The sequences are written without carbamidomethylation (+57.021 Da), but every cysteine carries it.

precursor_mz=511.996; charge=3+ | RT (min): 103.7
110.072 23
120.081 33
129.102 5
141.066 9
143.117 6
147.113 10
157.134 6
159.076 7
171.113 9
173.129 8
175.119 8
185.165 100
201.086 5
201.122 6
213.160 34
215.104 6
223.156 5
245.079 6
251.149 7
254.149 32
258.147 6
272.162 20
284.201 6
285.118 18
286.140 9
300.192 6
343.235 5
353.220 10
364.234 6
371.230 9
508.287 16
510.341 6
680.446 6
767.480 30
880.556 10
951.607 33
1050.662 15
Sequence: LVASIVAISGIHLLK (confidence 0.99)
Modified residues: none | Elemental formula: C72H128N18O18 | Intensity explained: 80% | Cleavages seen: 10 of 14 | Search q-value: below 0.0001 | Species: Paracoccus denitrificans | Neutral mass: 1532.966 Da
Fragment annotation:
m/z 147.113: y1
m/z 510.341: y4
m/z 680.446: y6
m/z 767.480: y7
m/z 880.556: y8
m/z 951.607: y9
m/z 1050.662: y10
m/z 213.160: b2
m/z 284.201: b3
m/z 371.230: b4
m/z 129.102: y1-H2O
m/z 353.220: b4-H2O
m/z 185.165: a2
m/z 343.235: a4
m/z 141.066: int AS-H2O
m/z 143.117: int VA-CO
m/z 159.076: int AS
m/z 171.113: int VA
m/z 173.129: int SI-CO
m/z 201.122: int SI
m/z 223.156: int IH-CO
m/z 251.149: int IH
m/z 254.149: int ASI-H2O
m/z 258.147: int VAS
m/z 272.162: int ASI
m/z 300.192: int SIV
m/z 364.234: int IHL
m/z 110.072: imm. H

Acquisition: The sample was prepared from Paracoccus denitrificans PD1222. Experimental condition: strain: PD1222; material: cells; time: mid-exponential phase; extract: SDS lysate, tryptic peptides (SP3). The proteins had been digested by trypsin. Source instrument: Q Exactive.